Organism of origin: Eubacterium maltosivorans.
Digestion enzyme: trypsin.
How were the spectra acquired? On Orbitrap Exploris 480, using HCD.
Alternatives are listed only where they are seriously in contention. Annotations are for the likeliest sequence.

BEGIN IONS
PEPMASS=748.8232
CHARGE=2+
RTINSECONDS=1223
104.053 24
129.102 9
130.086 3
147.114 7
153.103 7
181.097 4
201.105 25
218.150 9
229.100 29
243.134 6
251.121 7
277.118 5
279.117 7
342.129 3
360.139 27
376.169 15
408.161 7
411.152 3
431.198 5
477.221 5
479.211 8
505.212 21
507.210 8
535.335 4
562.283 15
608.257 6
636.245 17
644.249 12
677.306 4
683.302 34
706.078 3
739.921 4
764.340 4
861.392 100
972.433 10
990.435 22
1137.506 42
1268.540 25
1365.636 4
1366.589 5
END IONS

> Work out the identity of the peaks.
* 147.11 = y1 +K
* 218.15 = y2 +A
* 562.28 = y5 +SQE
* 677.31 = y6 +D
* 764.34 = y7 +S
* 861.39 = y8 +P
* 431.20 = y8 2+
* 990.44 = y9 +E
* 1137.51 = y10 +F
* 1268.54 = y11 +M
* 683.30 = y12 2+ +P
* 229.10 = b2 +MP
* 360.14 = b3 +M
* 507.21 = b4 +F
* 636.25 = b5 +E
* 129.10 = y1-H2O
* 130.09 = y1-NH3
* 972.43 = y9-H2O
* 342.13 = b3-H2O
* 201.11 = a2
* 479.21 = a4
* 608.26 = a5
* 251.12 = internal MF-CO
* 277.12 = internal FE
* 279.12 = internal MF
* 376.17 = internal PMF
* 505.21 = internal PMFE
* 644.25 = internal PSDSQE
* 104.05 = imm M

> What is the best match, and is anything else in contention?
MPMFEPSDSQEAK
Posterior probability: 99%
Runners-up: none in contention

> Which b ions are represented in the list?
b2, b3, b4 and b5.

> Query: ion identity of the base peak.
m/z 861.392 is y8: the last 8 residues (PSDSQEAK), charge 1+.

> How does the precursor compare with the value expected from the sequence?
The mass error is -0.3 ppm, as the calculated m/z is 748.8234.

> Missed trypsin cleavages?
No site was missed.